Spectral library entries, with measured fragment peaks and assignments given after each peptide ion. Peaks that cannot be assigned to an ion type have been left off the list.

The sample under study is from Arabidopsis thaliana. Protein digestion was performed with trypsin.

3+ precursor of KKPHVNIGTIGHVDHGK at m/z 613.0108
147.112	4	y1
186.123	3	y2-18
195.087	6	internal GH
204.133	17	y2
214.118	4	internal VN
235.117	53	internal PH
237.135	8	internal HV
240.170	6	b2-17
257.196	19	b2
334.188	5	internal PHV
341.191	34	y3
352.159	3	internal HVD
437.763	5	b8^2+
448.228	15	internal PHVN
456.221	14	y4
488.291	9	b9^2+
510.764	8	y10^2+
527.610	8	y15^3+
544.830	4	b10^2+
555.286	19	y5
561.312	7	internal PHVNI
673.859	12	y13^2+
692.348	21	y6
742.395	11	y14^2+
749.360	51	y7
781.910	29	y15-18^2+
790.914	100	y15^2+
854.957	6	y16^2+
862.440	12	y8
963.505	5	y9
1020.513	37	y10
1247.633	27	y12
Assignment confidence: very high, 99%